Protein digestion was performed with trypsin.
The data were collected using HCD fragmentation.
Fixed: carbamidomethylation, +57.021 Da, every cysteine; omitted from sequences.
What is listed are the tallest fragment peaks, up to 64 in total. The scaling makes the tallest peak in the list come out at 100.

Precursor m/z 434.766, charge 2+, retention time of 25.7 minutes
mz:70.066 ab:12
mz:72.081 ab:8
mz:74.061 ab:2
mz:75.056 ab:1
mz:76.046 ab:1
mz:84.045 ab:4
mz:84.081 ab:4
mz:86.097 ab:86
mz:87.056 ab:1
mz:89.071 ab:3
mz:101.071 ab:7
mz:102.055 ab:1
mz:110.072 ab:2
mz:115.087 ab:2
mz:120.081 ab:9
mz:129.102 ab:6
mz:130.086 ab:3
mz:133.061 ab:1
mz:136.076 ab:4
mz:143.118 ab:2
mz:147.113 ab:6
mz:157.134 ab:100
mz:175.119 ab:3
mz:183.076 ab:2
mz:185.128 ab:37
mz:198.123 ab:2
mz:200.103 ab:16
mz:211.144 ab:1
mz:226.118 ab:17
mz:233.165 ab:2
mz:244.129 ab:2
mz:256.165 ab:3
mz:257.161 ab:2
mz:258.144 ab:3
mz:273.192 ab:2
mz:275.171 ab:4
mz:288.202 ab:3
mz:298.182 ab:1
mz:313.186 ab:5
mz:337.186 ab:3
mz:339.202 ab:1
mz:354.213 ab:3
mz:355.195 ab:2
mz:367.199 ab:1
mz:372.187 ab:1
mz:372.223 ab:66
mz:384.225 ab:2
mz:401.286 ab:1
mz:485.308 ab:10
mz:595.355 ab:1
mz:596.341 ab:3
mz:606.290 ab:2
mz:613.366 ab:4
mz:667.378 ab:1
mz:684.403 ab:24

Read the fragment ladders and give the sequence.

Precursor record: m/z 434.766 | charge 2+ | neutral mass 867.517 Da.

For the y series, read from the C-terminus and start from water plus a proton (19.018):
y1 147.113: +128.095 = K
y2 275.171: +128.058 = Q
y3 372.223: +97.052 = P
y4 485.308: +113.085 = L/I
y5 613.366: +128.058 = Q
y6 684.403: +71.037 = A
How far from the last y ion to MH+? 184.12 = a gap consistent with A + L/I

For the b series, read from the N-terminus and start from a proton (1.007):
b2 185.128: +184.121 = a gap consistent with A + L/I
b3 256.165: +71.037 = A
b4 384.225: +128.060 = Q

Partial sequence: [184.121 Da]AQLPQK. L is written for L/I.

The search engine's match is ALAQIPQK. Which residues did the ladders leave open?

AL weighs 184.121, for the gap of 184.121.
Total: 867.518 Da calculated, 867.517 Da from the precursor.

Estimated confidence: near certain, 99%
Fragment ions: 147.113 is y1, 275.171 is y2, 372.223 is y3, 485.308 is y4, 613.366 is y5, 684.403 is y6, 185.128 is b2, 256.165 is b3, 384.225 is b4, 129.102 is y1-H2O, 130.086 is y1-NH3, 257.161 is y2-H2O, 258.144 is y2-NH3, 354.213 is y3-H2O, 355.195 is y3-NH3, 596.341 is y5-NH3, 667.378 is y6-NH3, 367.199 is b4-NH3, 157.134 is a2, 198.123 is PQ-CO internal, 200.103 is AQ internal, 211.144 is IP internal, 226.118 is PQ internal, 313.186 is LAQ internal, 339.202 is QIP internal, 70.066 is imm(P), 84.045 is imm(Q-NH3), 84.081 is imm(K-NH3), 86.097 is imm(L/I), 101.071 is imm(Q)